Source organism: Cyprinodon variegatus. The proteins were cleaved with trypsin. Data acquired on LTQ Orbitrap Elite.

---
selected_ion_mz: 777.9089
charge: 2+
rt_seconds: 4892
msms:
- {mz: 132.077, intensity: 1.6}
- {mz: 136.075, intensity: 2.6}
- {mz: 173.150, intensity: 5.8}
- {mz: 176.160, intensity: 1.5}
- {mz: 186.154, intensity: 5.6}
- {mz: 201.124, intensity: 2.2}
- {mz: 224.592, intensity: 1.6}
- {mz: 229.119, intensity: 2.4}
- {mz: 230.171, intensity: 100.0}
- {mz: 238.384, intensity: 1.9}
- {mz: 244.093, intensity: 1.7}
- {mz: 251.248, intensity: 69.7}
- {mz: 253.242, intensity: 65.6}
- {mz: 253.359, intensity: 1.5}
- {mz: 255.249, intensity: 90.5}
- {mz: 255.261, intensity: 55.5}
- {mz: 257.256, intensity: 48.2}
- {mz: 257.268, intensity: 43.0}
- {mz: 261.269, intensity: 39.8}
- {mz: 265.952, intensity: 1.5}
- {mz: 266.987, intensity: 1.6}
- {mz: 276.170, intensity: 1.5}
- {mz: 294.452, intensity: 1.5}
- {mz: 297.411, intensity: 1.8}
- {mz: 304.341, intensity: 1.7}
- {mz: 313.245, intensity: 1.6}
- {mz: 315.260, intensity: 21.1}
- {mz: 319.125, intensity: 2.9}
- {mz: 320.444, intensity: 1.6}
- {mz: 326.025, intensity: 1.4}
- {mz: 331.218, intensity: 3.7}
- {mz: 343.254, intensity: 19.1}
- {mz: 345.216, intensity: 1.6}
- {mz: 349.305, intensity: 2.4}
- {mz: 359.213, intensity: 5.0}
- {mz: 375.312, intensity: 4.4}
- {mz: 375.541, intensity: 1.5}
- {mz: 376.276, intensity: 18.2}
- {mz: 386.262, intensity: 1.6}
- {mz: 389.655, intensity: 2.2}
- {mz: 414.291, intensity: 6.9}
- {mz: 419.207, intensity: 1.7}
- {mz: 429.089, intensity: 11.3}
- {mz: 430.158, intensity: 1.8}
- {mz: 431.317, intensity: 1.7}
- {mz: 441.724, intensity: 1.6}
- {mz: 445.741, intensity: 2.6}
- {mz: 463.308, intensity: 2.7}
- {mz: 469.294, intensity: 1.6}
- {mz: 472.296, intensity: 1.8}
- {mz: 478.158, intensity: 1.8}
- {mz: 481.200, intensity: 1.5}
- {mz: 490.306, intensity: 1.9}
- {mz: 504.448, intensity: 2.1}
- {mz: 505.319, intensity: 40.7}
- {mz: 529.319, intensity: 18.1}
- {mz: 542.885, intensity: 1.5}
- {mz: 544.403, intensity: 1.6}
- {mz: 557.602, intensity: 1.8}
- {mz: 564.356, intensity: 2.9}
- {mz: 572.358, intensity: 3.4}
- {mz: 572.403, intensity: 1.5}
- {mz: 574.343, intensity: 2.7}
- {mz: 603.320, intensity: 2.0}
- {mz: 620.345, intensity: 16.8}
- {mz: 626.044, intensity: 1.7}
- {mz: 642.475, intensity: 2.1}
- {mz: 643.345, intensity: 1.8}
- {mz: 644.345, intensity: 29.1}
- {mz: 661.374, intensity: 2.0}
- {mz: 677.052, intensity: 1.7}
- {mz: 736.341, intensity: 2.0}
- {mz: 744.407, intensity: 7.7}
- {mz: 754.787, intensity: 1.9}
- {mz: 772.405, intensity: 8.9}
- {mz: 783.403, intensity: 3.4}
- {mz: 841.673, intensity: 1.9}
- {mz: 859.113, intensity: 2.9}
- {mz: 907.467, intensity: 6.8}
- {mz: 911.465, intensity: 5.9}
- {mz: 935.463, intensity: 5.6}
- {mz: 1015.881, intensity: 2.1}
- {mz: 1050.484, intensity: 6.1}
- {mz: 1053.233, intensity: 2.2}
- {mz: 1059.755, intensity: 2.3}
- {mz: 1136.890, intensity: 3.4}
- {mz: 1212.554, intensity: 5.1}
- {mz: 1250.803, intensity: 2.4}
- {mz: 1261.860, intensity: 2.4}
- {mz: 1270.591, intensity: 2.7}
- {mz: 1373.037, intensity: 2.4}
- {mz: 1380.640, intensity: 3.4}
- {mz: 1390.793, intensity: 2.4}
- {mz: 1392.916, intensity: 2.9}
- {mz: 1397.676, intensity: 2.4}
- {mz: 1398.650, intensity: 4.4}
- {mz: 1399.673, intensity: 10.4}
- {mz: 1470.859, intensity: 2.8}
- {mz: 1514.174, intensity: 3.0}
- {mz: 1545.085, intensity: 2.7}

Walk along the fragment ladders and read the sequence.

The 2+ precursor ion, m/z 777.9089, has neutral mass 1553.803 Da.

Starting from water plus a proton (19.018), the y series reads from the C-terminus:
y1 376.276: +357.258 = K(+229.16)
y2 505.319: +129.043 = E
y3 620.345: +115.026 = possibly D
y4 783.403: +163.058 = Y
y5 911.465: +128.062 = Q
y ion 1212.554: +301.089 = a gap that fits D + W (order open)
Last y ion to whole peptide (MH+): 342.26 = L/I with the terminal +229.16

Series: b; read from: N-terminus; start: a proton (1.007):
b1 343.254: +342.247 = L/I with the terminal +229.16
b2 414.291: +71.037 = A
b3 529.319: +115.028 = D
b4 644.345: +115.026 = D
b5 772.405: +128.060 = Q
b6 935.463: +163.058 = Y
b7 1050.484: +115.021 = possibly D
Remaining mass between the last b ion and MH+ - H2O: 486.32 = a gap that fits E + K(+229.16) (order open)

Partial sequence: (tmt)-LADDQY[115.021]EK(tmt). Each L may be isoleucine.

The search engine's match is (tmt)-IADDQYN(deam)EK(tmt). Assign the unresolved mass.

- N(deam): calculated 115.027, observed 115.021
Whole peptide: calculated 1553.798 Da, measured 1553.803.

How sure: 99%
What each peak is: 376.276 y1, 505.319 y2, 620.345 y3, 783.403 y4, 911.465 y5, 1212.554 y8, 343.254 b1, 414.291 b2, 529.319 b3, 644.345 b4, 772.405 b5, 935.463 b6, 1050.484 b7, 603.320 y3-NH3, 315.260 a1, 744.407 a5, 907.467 a6, 430.158 internal-ADDQ, 136.075 immonium Y, 230.171 whole tag